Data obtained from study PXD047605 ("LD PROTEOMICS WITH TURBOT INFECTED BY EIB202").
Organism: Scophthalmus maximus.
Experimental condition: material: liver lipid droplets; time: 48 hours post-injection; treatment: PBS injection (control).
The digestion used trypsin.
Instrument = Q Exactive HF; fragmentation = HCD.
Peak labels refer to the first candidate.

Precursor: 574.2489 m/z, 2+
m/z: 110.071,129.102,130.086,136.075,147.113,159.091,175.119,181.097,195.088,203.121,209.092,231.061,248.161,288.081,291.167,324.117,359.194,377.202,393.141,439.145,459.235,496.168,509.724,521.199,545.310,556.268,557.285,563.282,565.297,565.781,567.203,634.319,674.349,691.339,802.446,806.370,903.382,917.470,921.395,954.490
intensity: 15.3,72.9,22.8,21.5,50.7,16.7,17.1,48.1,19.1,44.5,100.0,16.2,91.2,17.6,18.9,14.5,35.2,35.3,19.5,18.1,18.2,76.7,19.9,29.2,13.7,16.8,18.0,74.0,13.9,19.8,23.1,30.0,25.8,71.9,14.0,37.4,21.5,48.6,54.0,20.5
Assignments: y1-H2O (129.10); y1-NH3 (130.09); y1 (147.11); imm(W) (159.09); b2-H2O (209.09); internal DD (231.06); y2 (248.16); internal DDG (288.08); b3-H2O (324.12); y3-H2O (359.19); y3 (377.20); b4-H2O (439.15); b5-H2O (496.17); y9++ (509.72); y4 (563.28); b6-H2O (567.20); y5 (634.32); y6 (691.34); y7 (806.37); y8-H2O (903.38); y8 (921.40)
Top candidate: EPDDGAWETK
Confidence in the match: almost certain, 99%
Organism: Scophthalmus maximus; Residues whose order the peaks leave open: none